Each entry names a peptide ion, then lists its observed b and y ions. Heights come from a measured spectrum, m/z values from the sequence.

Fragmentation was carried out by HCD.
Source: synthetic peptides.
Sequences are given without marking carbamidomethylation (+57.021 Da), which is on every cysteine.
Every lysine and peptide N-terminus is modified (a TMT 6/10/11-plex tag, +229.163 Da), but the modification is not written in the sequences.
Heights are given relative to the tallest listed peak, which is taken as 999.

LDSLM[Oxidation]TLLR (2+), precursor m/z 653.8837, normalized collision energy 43
[175.119,999] <y1>
[288.203,90] <y2>
[343.254,220] <b1>
[401.287,280] <y3>
[458.281,480] <b2>
[502.335,110] <y4>
[545.313,290] <b3>
[658.397,310] <b4>
[805.433,40] <b5>
[849.486,10] <y7>
[906.480,30] <b6>

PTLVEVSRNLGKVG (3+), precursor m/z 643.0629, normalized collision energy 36
[530.327,400] <y8^2+>
[541.355,599] <b3>
[556.337,400] <b8^2+>
[579.861,799] <y9^2+>
[589.387,999] <y4>
[640.423,599] <b4>
[693.917,400] <y11^2+>
[702.471,400] <y5>
[750.459,200] <y12^2+>
[769.466,999] <b5>
[800.983,400] <y13^2+>
[816.514,400] <y6>
[868.534,200] <b6>
[955.566,200] <b7>

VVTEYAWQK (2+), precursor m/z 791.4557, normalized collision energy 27
[329.239,999] <b1>
[376.276,500] <y1>
[428.307,589] <b2>
[504.334,400] <y2>
[529.355,220] <b3>
[658.397,400] <b4>
[690.414,370] <y3>
[761.451,300] <y4>
[821.461,300] <b5>
[892.498,320] <b6>
[924.514,260] <y5>
[1053.557,100] <y6>
[1078.577,100] <b7>
[1154.604,240] <y7>
[1206.636,90] <b8>
[1253.673,290] <y8>

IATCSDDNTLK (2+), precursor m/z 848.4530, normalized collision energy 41
[343.254,999] <b1>
[376.276,909] <y1>
[414.291,649] <b2>
[489.360,350] <y2>
[515.339,310] <b3>
[590.407,200] <y3>
[675.370,170] <b4>
[704.450,310] <y4>
[762.402,60] <b5>
[819.477,150] <y5>
[877.429,240] <b6>
[934.504,50] <y6>
[992.456,310] <b7>
[1021.536,90] <y7>
[1106.499,170] <b8>
[1181.567,40] <y8>
[1207.546,60] <b9>
[1282.615,40] <y9>
[1320.630,40] <b10>
[1353.652,80] <y10>

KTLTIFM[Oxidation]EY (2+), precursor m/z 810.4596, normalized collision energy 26
[182.081,20] <y1>
[311.124,40] <y2>
[451.807,200] <b4^2+>
[458.159,150] <y3>
[508.349,460] <b5^2+>
[581.884,669] <b6^2+>
[587.428,80] <b1>
[605.228,120] <y4>
[655.401,739] <b7^2+>
[718.312,20] <y5>
[719.923,999] <b8^2+>
[819.359,20] <y6>
[902.608,200] <b4>
[1015.692,310] <b5>
[1162.760,200] <b6>
[1309.795,40] <b7>

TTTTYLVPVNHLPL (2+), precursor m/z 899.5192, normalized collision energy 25
[229.155,20] <y2>
[342.239,20] <y3>
[533.313,10] <b3>
[728.904,659] <b11^2+>
[785.446,999] <b12^2+>
[789.462,40] <y7>
[797.424,20] <b5>
[833.972,10] <b13^2+>
[910.508,50] <b6>
[1009.577,230] <b7>
[1205.698,30] <b9>
[1319.741,60] <b10>